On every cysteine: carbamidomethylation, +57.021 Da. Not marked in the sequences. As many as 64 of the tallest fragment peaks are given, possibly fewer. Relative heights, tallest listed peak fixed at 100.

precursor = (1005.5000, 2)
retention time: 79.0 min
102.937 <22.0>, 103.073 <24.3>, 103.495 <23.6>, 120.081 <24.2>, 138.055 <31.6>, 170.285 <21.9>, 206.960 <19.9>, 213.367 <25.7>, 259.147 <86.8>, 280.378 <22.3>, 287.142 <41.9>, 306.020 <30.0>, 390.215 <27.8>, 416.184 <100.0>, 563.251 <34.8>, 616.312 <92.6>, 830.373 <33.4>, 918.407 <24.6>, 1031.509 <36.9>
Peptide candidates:
1. (+26)-IM(ox)EFTTTLLNTSPEGWK (40%)
Neutral mass: 2008.985 Da
Fragment assignments:
imm F: 120.081
a2: 259.147
b2: 287.142
y3: 390.215
b3: 416.184
b4: 563.251
y5: 616.312
y9: 1031.509

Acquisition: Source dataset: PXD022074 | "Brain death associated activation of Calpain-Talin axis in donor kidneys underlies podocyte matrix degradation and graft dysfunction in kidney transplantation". The sample is from Homo sapiens. The sample: run type: fraction series; material: kidney cortex biopsy, pooled; fraction: gel slice 03. Digestion: trypsin. Instrument of acquisition: Q Exactive HF.